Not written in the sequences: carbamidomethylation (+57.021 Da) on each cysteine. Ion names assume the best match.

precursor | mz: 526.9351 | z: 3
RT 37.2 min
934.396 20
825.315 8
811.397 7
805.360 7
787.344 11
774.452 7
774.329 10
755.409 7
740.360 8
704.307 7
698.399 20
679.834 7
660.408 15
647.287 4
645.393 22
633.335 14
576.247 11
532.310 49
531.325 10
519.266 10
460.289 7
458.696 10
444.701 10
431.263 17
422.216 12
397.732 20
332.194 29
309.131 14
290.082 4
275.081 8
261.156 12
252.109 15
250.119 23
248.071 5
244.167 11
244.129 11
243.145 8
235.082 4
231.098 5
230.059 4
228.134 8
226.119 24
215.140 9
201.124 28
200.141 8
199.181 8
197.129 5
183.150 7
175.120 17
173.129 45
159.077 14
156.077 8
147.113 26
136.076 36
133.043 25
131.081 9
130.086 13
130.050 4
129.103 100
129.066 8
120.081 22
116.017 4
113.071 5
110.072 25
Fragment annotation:
147.113: y1 +K
261.156: y2 +N
131.081: y2^2+
332.194: y3 +A
431.263: y4 +V
532.310: y5 +T
645.393: y6 +I
200.141: b2 +KA
576.247: b5 +SCE
647.287: b6 +A
704.307: b7 +G
805.360: b8 +T
934.396: b9 +E
129.103: y1-H2O
130.086: y1-NH3
243.145: y2-H2O
244.129: y2-NH3
787.344: b8-H2O
458.696: b9-H2O^2+
133.043: immonium C(cam)
Likeliest peptide: KASCEAGTEITVANK
ID confidence: confident, 99%
PTMs: only the fixed ones
Error: +7.3 ppm
Bond coverage: 11 of 14
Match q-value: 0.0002
Measured neutral mass: 1577.783 Da
Residues the ladder does not order: K1-A2, S3-E5

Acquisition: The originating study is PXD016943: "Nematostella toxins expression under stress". Origin (species): Nematostella vectensis. Sample conditions: material: whole polyps (3 females pooled); strain: North Carolina population; treatment: control (20 °C, normal conditions). Proteolytic enzyme: trypsin. Instrument: Q Exactive; fragmentation: HCD.